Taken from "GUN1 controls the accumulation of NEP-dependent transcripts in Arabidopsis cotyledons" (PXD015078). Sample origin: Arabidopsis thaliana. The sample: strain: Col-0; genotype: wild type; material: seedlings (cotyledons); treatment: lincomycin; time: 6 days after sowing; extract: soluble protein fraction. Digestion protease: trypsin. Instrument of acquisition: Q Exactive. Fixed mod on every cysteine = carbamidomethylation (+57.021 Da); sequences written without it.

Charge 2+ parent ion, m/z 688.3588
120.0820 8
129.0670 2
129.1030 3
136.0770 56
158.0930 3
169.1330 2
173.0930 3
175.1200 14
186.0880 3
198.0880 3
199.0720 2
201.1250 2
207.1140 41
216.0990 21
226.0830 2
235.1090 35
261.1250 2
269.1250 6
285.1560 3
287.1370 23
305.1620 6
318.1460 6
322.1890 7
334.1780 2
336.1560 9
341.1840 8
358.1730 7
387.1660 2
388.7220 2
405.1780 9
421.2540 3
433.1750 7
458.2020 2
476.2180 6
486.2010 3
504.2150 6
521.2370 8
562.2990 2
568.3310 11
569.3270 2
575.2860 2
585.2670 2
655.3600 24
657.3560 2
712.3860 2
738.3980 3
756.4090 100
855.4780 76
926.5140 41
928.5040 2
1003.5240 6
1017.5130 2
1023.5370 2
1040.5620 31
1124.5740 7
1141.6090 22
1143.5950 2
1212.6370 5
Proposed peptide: YATNAVTSFVFR
How sure: very strong
Modified residues: none
Chemical formula: C64H94N16O18
Monoisotopic mass: 1374.6932 Da
Error: +7.2 ppm
Bonds covered: 11 of 11
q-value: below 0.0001
Precursor neutral mass: 1374.703 Da
Order taken from the database: none
Fragment annotation:
- F immonium, 120.0820
- Y immonium, 136.0770
- y1-NH3, 158.0930
- int AT, 173.0930
- y1, 175.1200
- int NA, 186.0880
- int TN-H2O, 198.0880
- int VT, 201.1250
- a2, 207.1140
- int TN, 216.0990
- b2, 235.1090
- int ATN-H2O, 269.1250
- int NAV, 285.1560
- int ATN, 287.1370
- y2-NH3, 305.1620
- b3-H2O, 318.1460
- y2, 322.1890
- int SFV, 334.1780
- b3, 336.1560
- int ATNA, 358.1730
- y3, 421.2540
- b4-NH3, 433.1750
- b5-NH3, 504.2150
- b5, 521.2370
- y10-H2O²⁺, 562.2990
- y4, 568.3310
- y5, 655.3600
- y6-H2O, 738.3980
- y6, 756.4090
- y7, 855.4780
- y8, 926.5140
- y9-NH3, 1023.5370
- y9, 1040.5620
- y10-NH3, 1124.5740
- y10, 1141.6090
- y11, 1212.6370